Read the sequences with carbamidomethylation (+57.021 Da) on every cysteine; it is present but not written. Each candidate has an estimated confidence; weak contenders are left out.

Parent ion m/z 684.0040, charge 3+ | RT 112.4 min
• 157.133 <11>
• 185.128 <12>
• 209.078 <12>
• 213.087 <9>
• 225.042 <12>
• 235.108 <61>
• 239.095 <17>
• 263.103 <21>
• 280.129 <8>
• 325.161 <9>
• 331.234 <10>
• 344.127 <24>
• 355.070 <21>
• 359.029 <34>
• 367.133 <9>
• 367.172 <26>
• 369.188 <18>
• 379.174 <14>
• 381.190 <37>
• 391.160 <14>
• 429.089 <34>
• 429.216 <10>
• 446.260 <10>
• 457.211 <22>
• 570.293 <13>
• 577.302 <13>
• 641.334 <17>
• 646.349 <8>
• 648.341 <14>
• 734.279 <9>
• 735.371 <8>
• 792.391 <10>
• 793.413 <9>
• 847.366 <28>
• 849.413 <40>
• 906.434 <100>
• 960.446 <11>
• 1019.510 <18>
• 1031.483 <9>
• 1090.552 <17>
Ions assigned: 906.434 (y10), 235.108 (a2), 849.413 (y9), 847.366 (b7), 344.127 (PDM internal), 457.211 (PDMI internal), 263.103 (b2), 1019.510 (y11), 641.334 (PDMIIA internal), 1090.552 (y12), 391.160 (b3), 648.341 (y6), 577.302 (y5), 570.293 (PDMII internal), 185.128 (IA internal), 157.133 (IA-CO internal), 960.446 (b8), 446.260 (y4), 331.234 (y3), 792.391 (y8), 1031.483 (b9), 734.279 (b6), 213.087 (PD internal), 735.371 (y7)
Candidate: DFQPDMIIALGGGSAMDLAK
Conf.: 99%
Chemical formula: C89H144N22O29S2; Calculated mass: 2048.9911 Da; Precursor mass error: -0.5 ppm; Intensity explained: 64%; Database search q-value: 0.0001; Protein match: Aldehyde-alcohol dehydrogenase (GL50803_0093358, A8B3J7); Position in protein: 552-571; Residues the ladder does not order: D1-F2, P4-M6, L18-K20

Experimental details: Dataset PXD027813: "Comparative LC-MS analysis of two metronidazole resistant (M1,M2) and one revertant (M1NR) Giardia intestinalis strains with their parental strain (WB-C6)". The sample under study is from Giardia lamblia ATCC 50803. Recorded for this sample: material: trophozoite cells; medium: TYI-S-33; strain: WB-C6; genotype: parental, metronidazole sensitive. The digesting enzyme was trypsin. Recorded with HCD fragmentation (instrument: Q Exactive Plus).